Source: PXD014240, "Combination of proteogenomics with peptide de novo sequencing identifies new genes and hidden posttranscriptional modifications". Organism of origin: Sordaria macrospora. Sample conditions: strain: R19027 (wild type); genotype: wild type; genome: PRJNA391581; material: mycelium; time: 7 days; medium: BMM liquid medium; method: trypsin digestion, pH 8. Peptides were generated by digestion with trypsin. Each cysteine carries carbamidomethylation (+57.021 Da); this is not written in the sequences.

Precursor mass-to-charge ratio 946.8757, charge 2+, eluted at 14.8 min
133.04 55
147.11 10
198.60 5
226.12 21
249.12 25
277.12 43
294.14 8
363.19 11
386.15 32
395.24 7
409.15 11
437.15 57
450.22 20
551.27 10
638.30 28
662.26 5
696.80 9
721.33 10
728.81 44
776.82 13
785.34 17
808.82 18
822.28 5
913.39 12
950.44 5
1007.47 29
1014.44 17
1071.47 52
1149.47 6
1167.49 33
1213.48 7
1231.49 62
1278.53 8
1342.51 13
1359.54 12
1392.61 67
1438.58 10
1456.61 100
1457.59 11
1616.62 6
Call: FECPQCGTQM[Oxidation]STSSEK (near certain, 99%)
Modifications: oxidation on M10
Formula: C74H117N21O31S3
Calculated monoisotopic mass: 1891.7387 Da
Precursor mass error: -1.0 ppm
Protein match: Uncharacterized protein (SMACR_04356, A0A8S8ZYA8)
Taxon: Sordaria macrospora
Precursor neutral mass: 1891.737 Da
Order not shown by the fragments: F1-E2, S14-E15
Fragment ions: 133.04 = C(cam) immonium | 147.11 = y1 | 226.12 = PQ internal | 249.12 = a2 | 277.12 = b2 | 363.19 = y3 | 386.15 = CPQ internal | 409.15 = a3 | 437.15 = b3 | 450.22 = y4 | 551.27 = y5 | 638.30 = y6 | 662.26 = b5 | 728.81 = y13 2+ | 776.82 = y14-CH4SO 2+ | 785.34 = y7 | 808.82 = y14 2+ | 822.28 = b6 | 913.39 = y8 | 950.44 = y9-CH4SO | 1007.47 = y10-CH4SO | 1014.44 = y9 | 1071.47 = y10 | 1167.49 = y11-CH4SO | 1213.48 = y11-H2O | 1231.49 = y11 | 1342.51 = b11 | 1359.54 = y12 | 1392.61 = y13-CH4SO | 1438.58 = y13-H2O | 1456.61 = y13 | 1616.62 = y14